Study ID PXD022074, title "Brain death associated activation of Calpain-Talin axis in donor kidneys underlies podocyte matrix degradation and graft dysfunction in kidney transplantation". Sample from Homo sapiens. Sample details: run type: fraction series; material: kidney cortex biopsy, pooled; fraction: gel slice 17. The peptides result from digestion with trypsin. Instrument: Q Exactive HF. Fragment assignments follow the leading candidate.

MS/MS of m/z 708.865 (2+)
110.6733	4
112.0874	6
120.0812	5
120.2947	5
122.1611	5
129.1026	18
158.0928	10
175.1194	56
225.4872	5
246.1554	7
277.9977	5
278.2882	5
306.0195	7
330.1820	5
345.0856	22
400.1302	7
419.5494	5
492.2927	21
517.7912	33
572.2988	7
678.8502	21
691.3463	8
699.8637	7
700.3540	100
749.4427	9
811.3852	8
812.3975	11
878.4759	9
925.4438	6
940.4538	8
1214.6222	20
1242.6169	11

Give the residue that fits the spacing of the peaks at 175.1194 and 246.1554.
The observed gap, 71.0360, agrees with the residue mass of alanine (A), 71.0371.

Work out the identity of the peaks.
- p-17^2, 700.3540
- y1, 175.1194
- y8^2, 517.7912
- y4, 492.2927
- a11, 1214.6222
- b11, 1242.6169
- y1-17, 158.0928
- y7, 878.4759
- y6, 749.4427
- y2, 246.1554
- p-18^2, 699.8637
- immonium R-17, 112.0874
- b8, 925.4438
- immonium F, 120.0812

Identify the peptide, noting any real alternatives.
[Gln->pyro-Glu]-QAAEREKEFVAR
P(correct): 99%

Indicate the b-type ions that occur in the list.
b8 and b11.